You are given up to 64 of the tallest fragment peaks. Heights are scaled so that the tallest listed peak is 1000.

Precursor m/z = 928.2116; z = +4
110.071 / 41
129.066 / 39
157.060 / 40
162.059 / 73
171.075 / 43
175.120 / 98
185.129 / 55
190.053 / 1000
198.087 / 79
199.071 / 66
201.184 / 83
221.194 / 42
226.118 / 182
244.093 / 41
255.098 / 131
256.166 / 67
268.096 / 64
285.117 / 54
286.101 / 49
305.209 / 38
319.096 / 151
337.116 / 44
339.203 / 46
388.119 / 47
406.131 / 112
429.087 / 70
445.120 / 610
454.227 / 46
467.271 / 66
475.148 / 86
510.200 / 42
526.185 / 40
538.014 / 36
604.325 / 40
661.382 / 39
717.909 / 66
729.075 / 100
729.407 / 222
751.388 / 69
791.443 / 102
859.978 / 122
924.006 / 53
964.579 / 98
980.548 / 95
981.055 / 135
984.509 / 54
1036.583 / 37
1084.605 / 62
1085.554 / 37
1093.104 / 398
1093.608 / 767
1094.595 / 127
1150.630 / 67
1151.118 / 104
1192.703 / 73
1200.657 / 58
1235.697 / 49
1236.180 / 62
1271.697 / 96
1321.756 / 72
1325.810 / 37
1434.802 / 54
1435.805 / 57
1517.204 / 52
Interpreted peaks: 175.120 [y1 +R], 964.579 [y5], 1093.608 [y6 +E], 1192.703 [y7 +V], 1321.756 [y8 +E], 661.382 [y8 2+], 1434.802 [y9 +I], 717.909 [y9 2+], 791.443 [y10 2+ +F], 859.978 [y11 2+ +H], 924.006 [y12 2+ +Q], 980.548 [y13 2+ +L], 1093.104 [y15 2+ +PQ], 729.075 [y15 3+], 1150.630 [y16 2+ +D], 1235.697 [y18 2+ +AV], 190.053 [b1 +(ac)-M(ox)], 319.096 [b2 +E], 406.131 [b3 +S], 1084.605 [y15-NH3 2+], 255.098 [b2-CH4SO], 388.119 [b3-H2O], 475.148 [b4-H2O], 162.059 [a1], 185.129 [int. AL], 226.118 [int. PQ], 256.166 [int. ALA], 339.203 [int. PQL], 454.227 [int. DPQL], 604.325 [int. PQLQH], 751.388 [int. PQLQHF], 110.071 [immonium H], 305.209 [tag ion], 729.407 [y15 3+ isotope], 981.055 [y13 2+ isotope], 1094.595 [y6 isotope], 1151.118 [y16 2+ isotope], 1236.180 [y18 2+ isotope], 1435.805 [y9 isotope]
ID: (ac)-M(ox)ESSSSSSGSALAAVDPQLQHFIEVETQK(itraq8)QR
P(correct): 0.99
Molecular formula: C149[13C]7H253N44[15N]O57S
Calculated monoisotopic mass: 3708.8208 Da
Backbone bonds with an ion: 16 of 30
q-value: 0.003
Measured neutral mass: 3708.817 Da

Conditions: Sample source (organism): Rattus rattus. Experimental condition: material: INS-1E insulinoma cells; strain: INS-1E. Proteolysis was carried out with trypsin. Precursors were fragmented using HCD; instrument: LTQ Orbitrap Velos.